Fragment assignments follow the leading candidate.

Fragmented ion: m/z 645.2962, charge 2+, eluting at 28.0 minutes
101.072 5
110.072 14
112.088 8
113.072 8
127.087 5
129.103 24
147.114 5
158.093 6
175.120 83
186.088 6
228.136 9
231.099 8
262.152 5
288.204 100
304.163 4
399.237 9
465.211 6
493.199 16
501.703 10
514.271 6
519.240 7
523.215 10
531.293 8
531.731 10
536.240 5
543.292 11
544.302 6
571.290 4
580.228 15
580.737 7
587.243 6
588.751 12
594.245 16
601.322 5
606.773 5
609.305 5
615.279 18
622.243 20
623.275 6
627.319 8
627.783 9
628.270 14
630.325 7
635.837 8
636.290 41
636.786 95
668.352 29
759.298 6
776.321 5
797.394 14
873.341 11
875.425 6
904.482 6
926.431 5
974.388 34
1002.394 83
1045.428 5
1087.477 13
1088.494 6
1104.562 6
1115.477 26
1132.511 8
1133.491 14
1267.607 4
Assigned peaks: immonium H 110.072; immonium R-NH3 112.088; y1-NH3 158.093; y1 175.120; b2 228.136; y2 288.204; y3-H2O 399.237; a4 465.211; b4 493.199; b8^2+ 501.703; y4-NH3 514.271; y8-NH3^2+ 523.215; y4 531.293; y8^2+ 531.731; y9^2+ 588.751; b5 622.243; precursor-H2O^2+ 636.290; precursor-NH3^2+ 636.786; y5 668.352; b6 759.298; y6 797.394; b7 873.341; b8 1002.394; y8-NH3 1045.428; a9 1087.477; b9 1115.477
Candidate: LNNEEHNELR and a sodium ion in place of a proton (+21.982 Da), position not fixed by the fragments (prob. 90%)
Taxon: Homo sapiens

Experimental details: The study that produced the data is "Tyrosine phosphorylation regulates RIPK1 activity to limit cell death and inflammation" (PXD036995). The material is from Homo sapiens. Conditions of this sample: strain: HEK293T; material: cells; genotype: overexpression of Flag-tagged human RIPK1; treatment: anti-Flag pull-down of Flag-RIPK1; extract: anti-Flag immunoprecipitate, in-gel tryptic digest. Digestion enzyme: trypsin. Mass spectrometer: Orbitrap Fusion. Fragmentation method: HCD.